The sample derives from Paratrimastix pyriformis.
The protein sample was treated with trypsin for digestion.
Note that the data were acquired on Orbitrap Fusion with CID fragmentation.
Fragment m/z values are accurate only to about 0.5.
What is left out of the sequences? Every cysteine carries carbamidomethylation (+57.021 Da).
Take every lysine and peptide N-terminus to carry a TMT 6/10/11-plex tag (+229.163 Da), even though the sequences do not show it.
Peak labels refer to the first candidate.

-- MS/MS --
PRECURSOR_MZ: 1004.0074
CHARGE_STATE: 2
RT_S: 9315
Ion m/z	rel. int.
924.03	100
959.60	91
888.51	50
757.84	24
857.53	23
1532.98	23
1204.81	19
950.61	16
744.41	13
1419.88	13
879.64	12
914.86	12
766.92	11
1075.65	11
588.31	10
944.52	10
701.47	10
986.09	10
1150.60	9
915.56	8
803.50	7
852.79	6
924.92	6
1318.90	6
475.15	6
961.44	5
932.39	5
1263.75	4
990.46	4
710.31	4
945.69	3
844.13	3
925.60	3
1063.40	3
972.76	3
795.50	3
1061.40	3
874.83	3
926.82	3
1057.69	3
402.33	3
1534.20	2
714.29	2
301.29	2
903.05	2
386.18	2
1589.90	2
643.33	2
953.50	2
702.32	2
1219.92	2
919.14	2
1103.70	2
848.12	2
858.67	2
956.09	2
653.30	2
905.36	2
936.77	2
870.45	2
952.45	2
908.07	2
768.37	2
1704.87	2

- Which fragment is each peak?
  857.53 b_6; 1532.98 b_12; 1204.81 b_9; 744.41 b_5; 1419.88 b_11 or y_15; 1075.65 b_8; 588.31 y_7 or b_3; 944.52 b_7; 1150.60 y_12; 915.56 y_10-NH3; 803.50 y_9; 1318.90 b_10; 475.15 y_6; 932.39 y_10; 1263.75 y_13; 945.69 b_7 iso1; 1063.40 y_11; 1057.69 b_8-H2O; 402.33 b_2; 301.29 b_1; 1589.90 b_13; 858.67 b_6 iso1; 1704.87 b_14

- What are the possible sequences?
  ATWGVLSMENTIGDAAAA
How sure: near certain
Alternative assignments: none found

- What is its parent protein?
  CCT-theta (PAPYR_2880, A0ABQ8UNA1), residues 467 to 484.

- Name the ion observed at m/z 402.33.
  You are looking at b_2 at m/z 402.33, which corresponds to the first 2 residues (AT), charge 1+.

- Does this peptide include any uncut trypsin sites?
  There are none.